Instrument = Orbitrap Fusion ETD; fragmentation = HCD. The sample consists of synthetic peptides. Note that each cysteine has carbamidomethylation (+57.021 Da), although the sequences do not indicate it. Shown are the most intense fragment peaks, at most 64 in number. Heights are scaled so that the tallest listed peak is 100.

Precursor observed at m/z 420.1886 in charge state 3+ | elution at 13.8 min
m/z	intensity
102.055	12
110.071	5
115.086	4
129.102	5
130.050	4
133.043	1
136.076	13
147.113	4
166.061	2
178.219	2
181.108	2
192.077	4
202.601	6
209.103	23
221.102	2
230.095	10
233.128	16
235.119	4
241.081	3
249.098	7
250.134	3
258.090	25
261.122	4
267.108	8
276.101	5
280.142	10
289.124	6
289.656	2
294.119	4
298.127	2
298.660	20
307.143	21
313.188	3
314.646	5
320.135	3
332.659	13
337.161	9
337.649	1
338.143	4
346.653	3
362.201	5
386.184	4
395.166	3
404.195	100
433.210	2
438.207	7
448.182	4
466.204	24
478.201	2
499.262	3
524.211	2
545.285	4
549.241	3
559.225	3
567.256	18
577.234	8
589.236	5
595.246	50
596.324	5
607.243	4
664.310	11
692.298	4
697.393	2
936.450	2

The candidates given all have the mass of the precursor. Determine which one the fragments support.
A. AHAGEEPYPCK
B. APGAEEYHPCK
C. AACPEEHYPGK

It's A: AHAGEEPYPCK.

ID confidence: 0.99
Explained peaks:
102.055: Imm-E
110.071: Imm-H
129.102: y1-H2O
133.043: Imm-C(cam)
136.076: Imm-Y
147.113: y1
181.108: a2
202.601: y3++
209.103: b2
230.095: PC-CO internal
233.128: PY-CO internal
258.090: PC internal
261.122: PY internal
280.142: b3
289.124: b6-H2O++
298.127: b6++
307.143: y2
332.659: y5++
337.161: b4
337.649: b7-H2O++
346.653: b7++
386.184: y3-H2O
395.166: HAGE internal
404.195: y3
438.207: a5
466.204: b5
549.241: y4-H2O
567.256: y4
577.234: b6-H2O
595.246: b6
664.310: y5
692.298: b7